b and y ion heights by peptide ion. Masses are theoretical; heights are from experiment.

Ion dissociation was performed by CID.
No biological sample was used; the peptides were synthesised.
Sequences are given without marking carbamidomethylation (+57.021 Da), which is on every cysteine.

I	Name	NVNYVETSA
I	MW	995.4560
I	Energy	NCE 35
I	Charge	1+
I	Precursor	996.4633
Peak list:
    907.416 / 1.00 b8
    820.384 / 0.63 b7
    719.336 / 0.34 b6
    590.293 / 0.31 b5
    491.225 / 0.12 b4
    506.246 / 0.07 y5
    783.352 / 0.07 y7
    669.309 / 0.04 y6
    328.162 / 0.03 b3
//

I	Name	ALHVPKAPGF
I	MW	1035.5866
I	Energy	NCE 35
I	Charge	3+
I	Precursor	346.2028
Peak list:
    436.261 / 1.00 b9²⁺
    166.086 / 0.16 y1
    407.750 / 0.07 b8²⁺
    223.108 / 0.03 y2
    308.676 / 0.03 y6²⁺
    421.256 / 0.03 b4
    483.282 / 0.03 y9²⁺
    322.187 / 0.02 b3
    323.705 / 0.02 b6²⁺
    426.740 / 0.02 y8²⁺
    616.345 / 0.02 y6
    211.132 / 0.01 b4²⁺
//

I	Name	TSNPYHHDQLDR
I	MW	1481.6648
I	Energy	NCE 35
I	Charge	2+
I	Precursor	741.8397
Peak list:
    590.778 / 1.00 y9²⁺
    783.374 / 0.51 y6
    920.433 / 0.36 y7
    531.289 / 0.31 y4
    647.800 / 0.29 y10²⁺
    952.391 / 0.25 b8
    646.315 / 0.20 y5
    1308.560 / 0.19 b11
    700.305 / 0.18 b6
    1180.549 / 0.15 y9
    460.720 / 0.12 y7²⁺
    837.364 / 0.10 b7
    691.316 / 0.07 y11²⁺
    1083.497 / 0.07 y8
    542.252 / 0.04 y8²⁺
    403.230 / 0.03 y3
    654.784 / 0.03 b11²⁺
    392.191 / 0.02 y6²⁺
    563.246 / 0.02 b5
    1080.449 / 0.02 b9
    1193.533 / 0.02 b10
    290.146 / 0.01 y2
    400.183 / 0.01 b4
//

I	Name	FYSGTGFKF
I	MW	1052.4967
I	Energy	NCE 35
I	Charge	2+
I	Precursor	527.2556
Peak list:
    743.372 / 1.00 y7
    311.139 / 0.31 b2
    888.425 / 0.15 b8
    656.340 / 0.11 y6
    294.181 / 0.08 y2
    498.271 / 0.08 y4
    166.086 / 0.06 y1
    398.171 / 0.06 b3
    444.716 / 0.06 b8²⁺
    760.330 / 0.05 b7
    906.436 / 0.05 y8
    599.319 / 0.03 y5
    441.250 / 0.02 y3
    453.721 / 0.02 y8²⁺
    556.240 / 0.02 b5
//

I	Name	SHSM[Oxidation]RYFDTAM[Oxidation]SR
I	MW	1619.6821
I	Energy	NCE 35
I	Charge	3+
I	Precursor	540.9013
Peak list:
    698.803 / 1.00 y11²⁺
    225.098 / 0.22 b2
    581.271 / 0.15 y5
    520.716 / 0.14 b8²⁺
    655.287 / 0.14 y10²⁺
    463.203 / 0.08 b7²⁺
    696.298 / 0.07 y6
    480.223 / 0.05 y4
    581.769 / 0.05 y9²⁺
    571.240 / 0.04 b9²⁺
    389.669 / 0.02 b6²⁺
    606.759 / 0.02 b10²⁺
    843.367 / 0.02 y7
    312.130 / 0.01 b3
    409.186 / 0.01 y3
    680.276 / 0.01 b11²⁺
//

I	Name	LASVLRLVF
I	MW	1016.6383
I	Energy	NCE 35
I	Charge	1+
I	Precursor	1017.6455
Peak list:
    852.567 / 1.00 b8
    640.414 / 0.70 b6
    753.498 / 0.50 b7
    534.340 / 0.18 y4
    647.424 / 0.17 y5
    833.524 / 0.14 y7
    746.492 / 0.12 y6
    904.561 / 0.12 y8
    371.229 / 0.09 b4
    484.313 / 0.06 b5
//

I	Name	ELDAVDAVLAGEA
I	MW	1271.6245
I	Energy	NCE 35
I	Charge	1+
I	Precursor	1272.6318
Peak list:
    1183.584 / 1.00 b12
    997.520 / 0.50 b10
    813.399 / 0.30 b8
    1054.542 / 0.25 b11
    926.483 / 0.23 b9
    714.330 / 0.07 b7
    745.373 / 0.02 y8
    528.266 / 0.01 b5
    630.346 / 0.01 y7
    643.293 / 0.01 b6
    844.441 / 0.01 y9
//

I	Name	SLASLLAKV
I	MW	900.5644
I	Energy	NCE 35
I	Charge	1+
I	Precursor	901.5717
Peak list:
    656.398 / 1.00 b7
    585.361 / 0.79 b6
    543.386 / 0.53 y5
    784.493 / 0.50 b8
    430.302 / 0.42 y4
    472.277 / 0.34 b5
    630.419 / 0.32 y6
    701.456 / 0.29 y7
    317.218 / 0.16 y3
    272.160 / 0.08 b3
    359.193 / 0.05 b4
//

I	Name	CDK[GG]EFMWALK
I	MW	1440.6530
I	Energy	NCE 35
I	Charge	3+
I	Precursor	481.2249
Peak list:
    517.313 / 1.00 y4
    648.354 / 0.64 y5
    397.661 / 0.57 b5²⁺
    463.181 / 0.44 b6²⁺
    462.736 / 0.40 y7²⁺
    324.681 / 0.34 y5²⁺
    518.203 / 0.32 b3
    795.422 / 0.24 y6
    331.234 / 0.20 y3
    647.245 / 0.18 b4
    591.739 / 0.13 b8²⁺
    259.605 / 0.11 b3²⁺
    556.220 / 0.11 b7²⁺
    260.197 / 0.10 y2
    794.314 / 0.10 b5
    583.805 / 0.09 y8²⁺
    276.065 / 0.08 b2
    925.354 / 0.07 b6
    147.113 / 0.04 y1
    641.318 / 0.02 y9²⁺
//

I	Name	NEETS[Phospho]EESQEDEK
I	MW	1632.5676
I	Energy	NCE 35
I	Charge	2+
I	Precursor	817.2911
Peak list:
    735.316 / 1.00 y6
    520.225 / 0.59 y4
    864.358 / 0.46 y7
    373.135 / 0.42 b3
    1261.447 / 0.40 y10
    1160.399 / 0.34 y9
    391.182 / 0.29 y3
    648.284 / 0.25 y5
    899.267 / 0.25 b7
    1358.427 / 0.19 b11
    1243.400 / 0.17 b10
    1487.469 / 0.16 b12
    474.183 / 0.14 b4
    244.093 / 0.13 b2
    276.155 / 0.13 y2
    993.401 / 0.13 y8
    1114.357 / 0.13 b9
    770.224 / 0.10 b6
    631.227 / 0.06 y10²⁺
    695.748 / 0.04 y11²⁺
    986.299 / 0.04 b8
    1390.489 / 0.04 y11
//

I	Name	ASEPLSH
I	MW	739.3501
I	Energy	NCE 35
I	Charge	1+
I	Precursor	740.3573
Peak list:
    453.246 / 1.00 y4
    585.288 / 0.20 b6
    243.109 / 0.18 y2
    582.288 / 0.05 y5
    498.256 / 0.04 b5
    356.193 / 0.03 y3
    669.320 / 0.03 y6
//

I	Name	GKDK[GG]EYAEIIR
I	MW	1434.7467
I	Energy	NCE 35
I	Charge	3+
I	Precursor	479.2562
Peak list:
    453.719 / 1.00 b7²⁺
    530.330 / 0.84 y4
    418.201 / 0.68 b6²⁺
    601.367 / 0.55 y5
    401.287 / 0.44 y3
    518.241 / 0.35 b8²⁺
    382.719 / 0.31 y6²⁺
    288.203 / 0.28 y2
    336.669 / 0.25 b5²⁺
    672.331 / 0.24 b5
    574.783 / 0.23 b9²⁺
    764.430 / 0.15 y6
    301.151 / 0.12 b3
    835.394 / 0.12 b6
    543.289 / 0.09 b4
    201.147 / 0.08 y3²⁺
    175.119 / 0.07 y1
    625.822 / 0.07 y9²⁺
    631.325 / 0.07 b10²⁺
    689.870 / 0.07 y10²⁺
    186.124 / 0.06 b2
    568.309 / 0.04 y8²⁺
    906.432 / 0.04 b7
    265.668 / 0.03 y4²⁺
    272.148 / 0.03 b4²⁺
    447.240 / 0.02 y7²⁺
    893.473 / 0.01 y7
//